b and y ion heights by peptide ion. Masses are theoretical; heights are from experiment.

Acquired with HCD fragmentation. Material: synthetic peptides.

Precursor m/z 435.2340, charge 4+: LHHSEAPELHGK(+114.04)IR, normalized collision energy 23
175.119, Intensität 20 (y1) | 194.608, Intensität 10 (b3++) | 238.124, Intensität 30 (b4++) | 251.150, Intensität 60 (b2) | 288.203, Intensität 10 (y2) | 302.646, Intensität 250 (b5++) | 338.164, Intensität 420 (b6++) | 355.205, Intensität 400 (y8+++) |
362.714, Intensität 110 (y5++) | 378.884, Intensität 50 (y9+++) | 384.525, Intensität 80 (b10+++) | 386.690, Intensität 50 (b7++) | 388.209, Intensität 120 (b3) | 403.532, Intensität 10 (b11+++) | 419.256, Intensität 300 (y6++) | 450.909, Intensität 40 (y11+++) |
451.212, Intensität 150 (b8++) | 475.241, Intensität 20 (b4) | 483.778, Intensität 60 (y7++) | 496.595, Intensität 110 (y12+++) | 507.754, Intensität 40 (b9++) | 530.341, Intensität 10 (y3) | 532.304, Intensität 1000 (y8++) | 542.282, Intensität 570 (y13+++) |
567.823, Intensität 290 (y9++) | 587.362, Intensität 190 (y4) | 604.284, Intensität 70 (b5) | 632.344, Intensität 30 (y10++) | 675.321, Intensität 90 (b6) | 675.860, Intensität 40 (y11++) | 724.421, Intensität 40 (y5) | 837.505, Intensität 10 (y6) |
901.416, Intensität 20 (b8)

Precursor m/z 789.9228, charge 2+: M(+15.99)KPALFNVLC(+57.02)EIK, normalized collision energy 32
147.113, Intensität 80 (y1) | 260.197, Intensität 100 (y2) | 276.138, Intensität 450 (b2) | 373.190, Intensität 10 (b3) | 389.239, Intensität 30 (y3) | 444.228, Intensität 30 (b4) | 459.249, Intensität 30 (b8++) | 549.270, Intensität 170 (y4) |
557.312, Intensität 30 (b5) | 652.358, Intensität 180 (y11++) | 662.354, Intensität 180 (y5) | 704.380, Intensität 10 (b6) | 716.405, Intensität 40 (y12++) | 761.423, Intensität 70 (y6) | 818.423, Intensität 20 (b7) | 875.466, Intensität 140 (y7) |
917.491, Intensität 30 (b8) | 1022.534, Intensität 230 (y8) | 1030.575, Intensität 20 (b9) | 1135.618, Intensität 140 (y9) | 1206.655, Intensität 100 (y10) | 1303.708, Intensität 1000 (y11) | 1319.649, Intensität 20 (b11) | 1431.803, Intensität 10 (y12)

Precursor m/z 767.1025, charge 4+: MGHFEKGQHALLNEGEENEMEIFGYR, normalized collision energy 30
175.119, Intensität 170 (y1) | 271.640, Intensität 50 (y4++) | 326.128, Intensität 160 (b3) | 328.182, Intensität 20 (y5++) | 338.182, Intensität 100 (y2) | 395.204, Intensität 520 (y3) | 473.197, Intensität 50 (b4) | 526.740, Intensität 50 (b9++) |
531.593, Intensität 50 (b14+++) | 542.272, Intensität 1000 (y4) | 550.600, Intensität 50 (b15+++) | 562.259, Intensität 160 (b10++) | 593.614, Intensität 60 (b16+++) | 602.239, Intensität 90 (b5) | 618.801, Intensität 210 (b11++) | 636.628, Intensität 40 (b17+++) |
655.356, Intensität 750 (y5) | 674.643, Intensität 60 (b18+++) | 675.343, Intensität 190 (b12++) | 717.657, Intensität 210 (b19+++) | 730.334, Intensität 60 (b6) | 732.364, Intensität 240 (b13++) | 784.399, Intensität 890 (y6) | 796.886, Intensität 250 (b14++) |
825.396, Intensität 280 (b15++) | 889.918, Intensität 440 (b16++) | 915.439, Intensität 720 (y7) | 954.439, Intensität 360 (b17++) | 1011.460, Intensität 220 (b18++) | 1044.482, Intensität 200 (y8) | 1052.473, Intensität 50 (b9) | 1075.994, Intensität 290 (y18++) |
1123.510, Intensität 70 (b10) | 1141.502, Intensität 80 (b20++) | 1158.525, Intensität 150 (y9) | 1206.023, Intensität 100 (b21++) | 1236.594, Intensität 60 (b11) | 1287.567, Intensität 20 (y10) | 1349.678, Intensität 50 (b12)

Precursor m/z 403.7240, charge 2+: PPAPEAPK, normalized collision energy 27
147.113, Intensität 40 (y1) | 195.113, Intensität 50 (b2) | 244.166, Intensität 240 (y2) | 266.150, Intensität 70 (b3) | 271.153, Intensität 60 (y5++) | 306.671, Intensität 10 (y6++) | 315.203, Intensität 120 (y3) | 355.198, Intensität 780 (y7++) |
492.245, Intensität 120 (b5) | 541.298, Intensität 440 (y5) | 563.282, Intensität 410 (b6) | 612.335, Intensität 200 (y6) | 709.388, Intensität 1000 (y7)

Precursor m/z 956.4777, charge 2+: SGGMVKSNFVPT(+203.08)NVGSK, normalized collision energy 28
147.113, Intensität 50 (y1) | 202.082, Intensität 40 (b3) | 234.145, Intensität 60 (y2) | 291.166, Intensität 360 (y3) | 333.123, Intensität 330 (b4) | 390.235, Intensität 180 (y4) | 432.191, Intensität 330 (b5) | 504.278, Intensität 40 (y5) |
560.286, Intensität 90 (b6) | 576.301, Intensität 230 (y9++) | 647.318, Intensität 140 (b7) | 761.361, Intensität 100 (b8) | 908.429, Intensität 150 (b9) | 1007.498, Intensität 1000 (b10) | 1352.669, Intensität 40 (y11)

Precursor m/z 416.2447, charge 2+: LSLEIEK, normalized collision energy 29
147.113, Intensität 90 (y1) | 201.123, Intensität 240 (b2) | 276.155, Intensität 240 (y2) | 314.207, Intensität 70 (b3) | 316.187, Intensität 20 (y5++) | 443.250, Intensität 40 (b4) | 518.282, Intensität 340 (y4) | 631.366, Intensität 510 (y5) |
718.398, Intensität 1000 (y6)

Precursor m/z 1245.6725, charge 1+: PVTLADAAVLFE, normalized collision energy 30
197.128, Intensität 210 (b2) | 295.129, Intensität 40 (y2) | 298.176, Intensität 460 (b3) | 408.213, Intensität 20 (y3) | 411.260, Intensität 290 (b4) | 482.297, Intensität 330 (b5) | 597.324, Intensität 640 (b6) | 668.361, Intensität 560 (b7) |
739.398, Intensität 1000 (b8) | 838.467, Intensität 360 (b9) | 951.551, Intensität 60 (b10)

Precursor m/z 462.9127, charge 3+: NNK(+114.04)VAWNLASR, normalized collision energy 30
175.119, Intensität 220 (y1) | 223.640, Intensität 40 (y4++) | 229.093, Intensität 90 (b2) | 236.119, Intensität 30 (b3++) | 262.151, Intensität 210 (y2) | 333.188, Intensität 1000 (y3) | 373.701, Intensität 40 (y6++) | 414.212, Intensität 40 (b6++) |
446.272, Intensität 730 (y4) | 471.231, Intensität 190 (b3) | 560.315, Intensität 870 (y5) | 570.299, Intensität 90 (b4) | 641.337, Intensität 140 (b5) | 746.394, Intensität 260 (y6) | 817.432, Intensität 250 (y7) | 827.416, Intensität 70 (b6) |
916.500, Intensität 60 (y8) | 941.459, Intensität 40 (b7)

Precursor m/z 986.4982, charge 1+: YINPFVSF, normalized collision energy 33
166.086, Intensität 50 (y1) | 253.118, Intensität 230 (y2) | 277.155, Intensität 610 (b2) | 352.187, Intensität 170 (y3) | 391.198, Intensität 1000 (b3) | 488.250, Intensität 320 (b4) | 499.255, Intensität 70 (y4) | 596.308, Intensität 740 (y5) |
635.319, Intensität 230 (b5) | 710.351, Intensität 70 (y6) | 734.387, Intensität 130 (b6) | 821.419, Intensität 40 (b7)

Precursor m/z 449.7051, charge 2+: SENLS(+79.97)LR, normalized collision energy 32
175.119, Intensität 490 (y1) | 217.082, Intensität 1000 (b2) | 288.203, Intensität 440 (y2) | 331.125, Intensität 140 (b3) | 455.201, Intensität 250 (y3) | 682.328, Intensität 240 (y5)